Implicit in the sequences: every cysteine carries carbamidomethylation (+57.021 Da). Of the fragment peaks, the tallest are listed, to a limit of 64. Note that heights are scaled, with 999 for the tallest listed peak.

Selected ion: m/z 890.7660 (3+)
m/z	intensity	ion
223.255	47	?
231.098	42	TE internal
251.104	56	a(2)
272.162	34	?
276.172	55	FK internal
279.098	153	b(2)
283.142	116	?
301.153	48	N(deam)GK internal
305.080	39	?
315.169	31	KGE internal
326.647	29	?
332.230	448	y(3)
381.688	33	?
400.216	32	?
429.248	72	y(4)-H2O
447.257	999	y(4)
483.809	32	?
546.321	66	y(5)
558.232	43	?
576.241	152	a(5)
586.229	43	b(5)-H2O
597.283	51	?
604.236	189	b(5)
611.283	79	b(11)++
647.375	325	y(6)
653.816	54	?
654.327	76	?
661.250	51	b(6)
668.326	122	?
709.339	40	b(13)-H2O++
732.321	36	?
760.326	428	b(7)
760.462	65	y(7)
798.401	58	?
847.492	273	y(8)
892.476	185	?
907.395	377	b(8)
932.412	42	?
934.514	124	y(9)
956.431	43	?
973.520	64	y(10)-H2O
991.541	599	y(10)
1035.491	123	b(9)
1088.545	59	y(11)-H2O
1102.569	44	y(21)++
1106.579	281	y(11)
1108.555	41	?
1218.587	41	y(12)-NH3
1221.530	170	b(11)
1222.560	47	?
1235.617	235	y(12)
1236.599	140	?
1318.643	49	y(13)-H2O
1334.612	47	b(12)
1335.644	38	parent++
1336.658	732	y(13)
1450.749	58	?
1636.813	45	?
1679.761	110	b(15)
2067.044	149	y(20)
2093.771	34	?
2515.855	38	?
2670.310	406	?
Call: YDSTHGVFKGEITEDGSSLTVN(deam)GKK, good, 90%
Mods: deamidation on N22; Elemental formula: C115H180N30O43; Theoretical neutral mass: 2669.2821 Da; Precursor error: -2.2 ppm; Bond coverage: 19 of 24; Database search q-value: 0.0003; Measured neutral mass: 2669.276 Da

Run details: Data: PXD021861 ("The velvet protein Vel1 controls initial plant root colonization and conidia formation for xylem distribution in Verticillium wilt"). The sample under study is from Verticillium dahliae JR2. Experimental condition: strain: JR2; material: mycelium; medium: potato dextrose medium; time: 72 h growth; extract: GFP-Trap affinity pull-down. The enzyme used for digestion was trypsin. MS instrument: Q Exactive HF. The software merged each recognised isotope cluster into one peak at charge 1.